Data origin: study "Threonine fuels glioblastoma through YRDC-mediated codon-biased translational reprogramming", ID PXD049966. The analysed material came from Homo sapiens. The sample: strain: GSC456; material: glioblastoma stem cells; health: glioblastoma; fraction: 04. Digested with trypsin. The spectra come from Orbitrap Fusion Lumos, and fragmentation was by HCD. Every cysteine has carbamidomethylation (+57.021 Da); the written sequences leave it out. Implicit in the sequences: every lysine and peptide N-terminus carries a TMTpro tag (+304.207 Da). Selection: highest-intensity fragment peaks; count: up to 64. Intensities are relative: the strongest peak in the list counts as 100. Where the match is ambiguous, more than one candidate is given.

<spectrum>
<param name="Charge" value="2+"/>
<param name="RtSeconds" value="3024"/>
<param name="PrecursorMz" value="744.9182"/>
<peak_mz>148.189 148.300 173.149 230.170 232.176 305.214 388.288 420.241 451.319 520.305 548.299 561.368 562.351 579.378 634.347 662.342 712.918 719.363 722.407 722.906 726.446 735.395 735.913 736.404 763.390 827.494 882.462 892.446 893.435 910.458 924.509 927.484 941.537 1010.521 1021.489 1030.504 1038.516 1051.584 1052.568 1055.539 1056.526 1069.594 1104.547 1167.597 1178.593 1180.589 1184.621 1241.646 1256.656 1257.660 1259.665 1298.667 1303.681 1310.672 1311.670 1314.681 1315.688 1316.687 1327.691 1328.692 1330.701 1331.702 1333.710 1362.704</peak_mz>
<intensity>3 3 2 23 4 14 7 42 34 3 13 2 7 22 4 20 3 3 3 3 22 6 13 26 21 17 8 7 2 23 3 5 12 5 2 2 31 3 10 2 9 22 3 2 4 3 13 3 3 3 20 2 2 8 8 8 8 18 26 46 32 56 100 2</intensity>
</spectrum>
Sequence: DQNTFQK (confidence 99%)
Theoretical neutral mass: 1487.8229 Da | Share of listed intensity explained: 47% | Bonds covered: 6 of 6 | Observed mass: 1487.822 Da
Identified fragments: b1 = 420.241; y1 = 451.319; b6 = 1038.516; precursor-NH3²⁺ = 736.404; b5 = 910.458; y2 = 579.378; y3 = 726.446; y6 = 1069.594; b4 = 763.390; b3 = 662.342; y4 = 827.494; tag ion = 305.214; b2 = 548.299; precursor-H2O²⁺ = 735.913; y5 = 941.537; y6-NH3 = 1052.568; a5 = 882.462; b5-H2O = 892.446; y2-NH3 = 562.351; a4 = 735.395; a6 = 1010.521; a3 = 634.347; y5-NH3 = 924.509; a2 = 520.305; y6-H2O = 1051.584; y2-H2O = 561.368; b5-NH3 = 893.435; b6-NH3 = 1021.489